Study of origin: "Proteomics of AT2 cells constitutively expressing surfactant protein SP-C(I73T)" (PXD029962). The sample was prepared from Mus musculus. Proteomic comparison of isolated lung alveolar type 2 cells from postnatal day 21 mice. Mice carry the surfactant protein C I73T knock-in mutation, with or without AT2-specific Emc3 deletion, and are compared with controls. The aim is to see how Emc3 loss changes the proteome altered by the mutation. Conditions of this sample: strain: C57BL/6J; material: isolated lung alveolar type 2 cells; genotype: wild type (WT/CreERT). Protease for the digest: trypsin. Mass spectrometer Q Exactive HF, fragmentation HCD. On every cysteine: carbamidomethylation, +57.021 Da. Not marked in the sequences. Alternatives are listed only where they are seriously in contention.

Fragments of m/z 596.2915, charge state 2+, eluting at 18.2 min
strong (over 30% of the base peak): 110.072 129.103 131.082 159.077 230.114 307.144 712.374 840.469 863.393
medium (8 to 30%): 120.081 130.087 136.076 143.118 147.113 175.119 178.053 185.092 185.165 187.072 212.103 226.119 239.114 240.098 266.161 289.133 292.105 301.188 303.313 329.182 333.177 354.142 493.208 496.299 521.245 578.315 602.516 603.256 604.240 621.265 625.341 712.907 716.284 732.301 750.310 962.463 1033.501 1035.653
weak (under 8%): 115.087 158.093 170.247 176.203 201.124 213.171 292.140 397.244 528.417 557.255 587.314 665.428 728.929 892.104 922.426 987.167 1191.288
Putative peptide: SAAVIEQGECK, very strong, 99%
Modified residues: only the fixed ones | Elemental formula: C48H82N14O19S | Share of listed intensity explained: 52% | Backbone bonds with an ion: 8 of 10 | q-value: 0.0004 | From protein: PH-interacting protein (Phip, Q8VDD9) | Taxon: Mus musculus | Order taken from the database: S1-A2, G8-E9
Matched peaks: y1+ = 147.11; y2+ = 307.14; y4+ = 493.21; y5+ = 621.27; y6+ = 750.31; y7+ = 863.39; y8+ = 962.46; y9+ = 1033.50; b2+ = 159.08; b3+ = 230.11; b4+ = 329.18; y1-H2O+ = 129.10; y1-NH3+ = 130.09; y2-H2O+ = 289.13; y5-H2O+ = 603.26; y5-NH3+ = 604.24; y6-H2O+ = 732.30; b3-H2O+ = 212.10; a2+ = 131.08; a4+ = 301.19; internal GE = 187.07